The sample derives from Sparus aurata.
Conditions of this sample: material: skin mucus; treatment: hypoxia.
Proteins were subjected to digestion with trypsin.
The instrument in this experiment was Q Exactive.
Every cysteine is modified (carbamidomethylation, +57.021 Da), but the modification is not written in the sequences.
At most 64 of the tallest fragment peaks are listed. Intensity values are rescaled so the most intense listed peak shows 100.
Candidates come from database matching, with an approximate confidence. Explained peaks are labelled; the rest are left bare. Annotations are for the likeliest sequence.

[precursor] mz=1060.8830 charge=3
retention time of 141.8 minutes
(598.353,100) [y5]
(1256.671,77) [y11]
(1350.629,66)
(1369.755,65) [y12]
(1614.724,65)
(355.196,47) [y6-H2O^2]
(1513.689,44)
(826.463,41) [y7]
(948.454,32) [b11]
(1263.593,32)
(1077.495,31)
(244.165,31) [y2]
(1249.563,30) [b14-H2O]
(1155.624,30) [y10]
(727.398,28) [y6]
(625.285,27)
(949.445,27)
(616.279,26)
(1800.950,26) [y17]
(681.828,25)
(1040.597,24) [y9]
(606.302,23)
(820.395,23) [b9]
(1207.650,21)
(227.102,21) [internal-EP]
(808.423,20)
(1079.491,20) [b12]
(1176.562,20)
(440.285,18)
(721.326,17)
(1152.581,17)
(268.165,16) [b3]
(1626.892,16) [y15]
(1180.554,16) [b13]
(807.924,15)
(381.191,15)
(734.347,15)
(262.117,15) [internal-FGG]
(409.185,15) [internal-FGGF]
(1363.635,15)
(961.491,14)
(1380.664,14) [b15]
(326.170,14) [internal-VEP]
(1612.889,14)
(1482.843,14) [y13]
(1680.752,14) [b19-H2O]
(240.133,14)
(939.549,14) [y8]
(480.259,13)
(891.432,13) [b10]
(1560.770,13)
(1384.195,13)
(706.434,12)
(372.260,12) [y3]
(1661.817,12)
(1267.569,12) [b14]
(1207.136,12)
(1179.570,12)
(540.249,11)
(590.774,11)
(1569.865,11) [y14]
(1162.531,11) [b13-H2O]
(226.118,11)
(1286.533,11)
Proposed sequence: VPAFGGFGSAGMTSISSGSIITDTIVEPEKPK (confidence 0.80) / PVAFGGFGSAGMTSISSGSIITDTIVEPEKPK (confidence 0.10)
Two adjacent residues could be the other way round.
Observed mass: 3179.627 Da